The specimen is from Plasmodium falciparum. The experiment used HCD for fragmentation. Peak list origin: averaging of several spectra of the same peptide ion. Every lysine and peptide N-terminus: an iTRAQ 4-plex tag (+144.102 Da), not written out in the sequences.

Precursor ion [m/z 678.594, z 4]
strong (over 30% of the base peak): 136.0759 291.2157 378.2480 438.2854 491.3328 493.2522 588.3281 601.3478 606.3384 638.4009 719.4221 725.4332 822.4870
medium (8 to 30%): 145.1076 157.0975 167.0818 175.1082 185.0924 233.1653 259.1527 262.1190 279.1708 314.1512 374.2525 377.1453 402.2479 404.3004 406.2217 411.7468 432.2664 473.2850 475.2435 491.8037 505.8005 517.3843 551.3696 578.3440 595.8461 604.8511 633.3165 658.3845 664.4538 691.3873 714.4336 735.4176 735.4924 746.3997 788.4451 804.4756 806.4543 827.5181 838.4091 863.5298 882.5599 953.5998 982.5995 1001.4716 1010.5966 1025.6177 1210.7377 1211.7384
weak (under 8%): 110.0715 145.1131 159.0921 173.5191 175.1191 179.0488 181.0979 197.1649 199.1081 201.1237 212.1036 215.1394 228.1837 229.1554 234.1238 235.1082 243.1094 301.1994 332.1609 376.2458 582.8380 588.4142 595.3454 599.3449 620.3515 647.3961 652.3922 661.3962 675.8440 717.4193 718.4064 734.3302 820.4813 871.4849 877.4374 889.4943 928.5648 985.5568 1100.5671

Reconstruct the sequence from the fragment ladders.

Since the precursor at m/z 678.594 has charge 4+, its neutral mass is 2710.347 Da.

Start at 19.018 (water plus a proton) and follow the y series from the C-terminus:
y1 291.2157: +272.1979 = K(+144.10)
y2 378.2480: +87.0323 = S
y3 491.3328: +113.0848 = L/I
y4 638.4009: +147.0681 = F
y5 725.4332: +87.0323 = S
y6 822.4870: +97.0538 = P
y7 985.5568: +163.0698 = Y
y8 1100.5671: +115.0103 = D
Last y -> MH+ (whole peptide): 1610.79 = a stretch of undetermined residues

Series: b; read from: N-terminus; start: a proton (1.007):
b1 259.1527: +258.1454 = N with the terminal +144.10
b2 406.2217: +147.0690 = F
b3 493.2522: +87.0305 = S
b4 606.3384: +113.0862 = L/I
b5 719.4221: +113.0837 = L/I
b6 806.4543: +87.0322 = S

Given the precursor mass, the b ion at 806.4543 and the y ion at 1100.5671 break bonds that are 805.34 apart: a stretch of undetermined residues

What the steps support is NFSLLS[gap 805.34]DYPSFLSK; they leave the rest open. Leu and Ile weigh the same, so both are written L.

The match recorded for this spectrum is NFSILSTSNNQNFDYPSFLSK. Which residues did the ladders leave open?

- TSNNQNF: calculated 805.335, observed 805.34
Peptide mass: 2710.348 Da (calculated).

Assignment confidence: 99%
Fragment annotation:
291.2157,y1
378.2480,y2
491.3328,y3
638.4009,y4
725.4332,y5
822.4870,y6
411.7468,y6++
985.5568,y7
1100.5671,y8
259.1527,b1
406.2217,b2
493.2522,b3
606.3384,b4
719.4221,b5
806.4543,b6
804.4756,y6-H2O
475.2435,b3-H2O
588.3281,b4-H2O
788.4451,b6-H2O
889.4943,b7-H2O
578.3440,a4
157.0975,int PS-CO
167.0818,int PS-H2O
185.0924,int PS
201.1237,int SI
234.1238,int NF-CO
235.1082,int FS
243.1094,int NQ
262.1190,int NF
314.1512,int PSF-H2O
332.1609,int PSF
377.1453,int NFD
136.0759,Y immonium
145.1076,tag ion